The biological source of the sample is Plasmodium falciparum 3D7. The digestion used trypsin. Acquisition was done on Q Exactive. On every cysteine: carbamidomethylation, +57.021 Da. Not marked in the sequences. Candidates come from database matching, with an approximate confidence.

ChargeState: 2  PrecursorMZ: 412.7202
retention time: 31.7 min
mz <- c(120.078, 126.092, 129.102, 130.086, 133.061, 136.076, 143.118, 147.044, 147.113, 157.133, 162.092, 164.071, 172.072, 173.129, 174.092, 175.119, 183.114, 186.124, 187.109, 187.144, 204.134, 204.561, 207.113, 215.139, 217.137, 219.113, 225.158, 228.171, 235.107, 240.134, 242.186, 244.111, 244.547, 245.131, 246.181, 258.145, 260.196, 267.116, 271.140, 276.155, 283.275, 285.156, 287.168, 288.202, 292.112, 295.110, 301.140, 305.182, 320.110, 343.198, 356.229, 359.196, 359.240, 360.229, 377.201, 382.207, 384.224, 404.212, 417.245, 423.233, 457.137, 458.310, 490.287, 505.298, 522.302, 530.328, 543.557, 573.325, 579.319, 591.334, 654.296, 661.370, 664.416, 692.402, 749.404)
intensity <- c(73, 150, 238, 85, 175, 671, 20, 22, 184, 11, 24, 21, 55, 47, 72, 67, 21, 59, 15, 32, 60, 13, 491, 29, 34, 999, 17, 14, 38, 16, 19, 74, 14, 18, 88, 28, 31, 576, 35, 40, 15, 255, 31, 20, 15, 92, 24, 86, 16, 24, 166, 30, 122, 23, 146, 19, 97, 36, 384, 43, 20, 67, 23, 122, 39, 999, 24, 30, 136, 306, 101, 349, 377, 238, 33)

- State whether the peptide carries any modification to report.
  Modifications to report: none.

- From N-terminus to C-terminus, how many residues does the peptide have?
  Peptide length = 7 residues.

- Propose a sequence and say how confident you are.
  - YMIGNVK, confident

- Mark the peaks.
  * 147.113 = y1
* 246.181 = y2
* 417.245 = y4
* 530.328 = y5
* 661.370 = y6
* 295.110 = b2
* 129.102 = y1-18
* 130.086 = y1-17
* 228.171 = y2-18
* 343.198 = y3-17
* 267.116 = a2
* 271.140 = internal GNV
* 285.156 = internal IGN
* 384.224 = internal IGNV
* 136.076 = Y immonium

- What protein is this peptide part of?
  Mitochondrial acidic protein MAM33, putative (PF3D7_1434800, Q8ILB6), residues 174 to 180.